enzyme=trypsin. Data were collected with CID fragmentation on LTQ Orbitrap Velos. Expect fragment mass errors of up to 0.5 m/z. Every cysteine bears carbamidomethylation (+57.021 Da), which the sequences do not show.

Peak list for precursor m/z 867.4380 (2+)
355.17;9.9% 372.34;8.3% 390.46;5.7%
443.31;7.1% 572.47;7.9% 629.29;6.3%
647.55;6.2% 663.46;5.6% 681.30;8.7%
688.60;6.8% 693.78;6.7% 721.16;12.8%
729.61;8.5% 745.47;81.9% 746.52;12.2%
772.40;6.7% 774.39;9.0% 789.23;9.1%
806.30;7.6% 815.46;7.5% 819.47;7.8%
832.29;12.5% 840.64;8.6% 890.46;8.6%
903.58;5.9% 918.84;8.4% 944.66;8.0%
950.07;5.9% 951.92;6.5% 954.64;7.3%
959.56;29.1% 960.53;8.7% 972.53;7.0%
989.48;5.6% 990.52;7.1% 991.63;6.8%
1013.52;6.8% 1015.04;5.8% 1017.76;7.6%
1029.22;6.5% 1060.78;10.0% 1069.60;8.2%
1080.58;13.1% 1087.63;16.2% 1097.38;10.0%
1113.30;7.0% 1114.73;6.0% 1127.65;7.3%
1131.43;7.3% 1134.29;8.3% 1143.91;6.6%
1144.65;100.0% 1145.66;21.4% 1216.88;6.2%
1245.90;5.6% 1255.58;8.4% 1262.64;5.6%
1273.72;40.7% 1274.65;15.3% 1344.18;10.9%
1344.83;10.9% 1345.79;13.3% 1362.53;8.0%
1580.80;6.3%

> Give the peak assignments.
355.17: y3, 372.34: b3-H2O, 443.31: b4-H2O, 572.47: b5-H2O, 629.29: b6-H2O, 688.60: y6, 729.61: y14^2+, 745.47: y7, 746.52: y7 13C, 890.46: b8, 959.56: y9, 960.53: y9 13C, 972.53: b9-NH3, 989.48: b9, 1069.60: y10-H2O, 1087.63: y10, 1127.65: y11-NH3, 1144.65: y11, 1145.66: y11 13C, 1255.58: y12-H2O, 1262.64: b12-H2O, 1273.72: y12, 1274.65: y12 13C, 1344.83: y13

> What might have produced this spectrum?
EFLAEGQDVGSFVAEK(+8.01)
P(correct): 99%
Other candidates: -

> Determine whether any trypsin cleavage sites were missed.
There are none.

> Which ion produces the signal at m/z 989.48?
You are looking at b9 at m/z 989.48, which corresponds to the first 9 residues (EFLAEGQDV), charge 1+.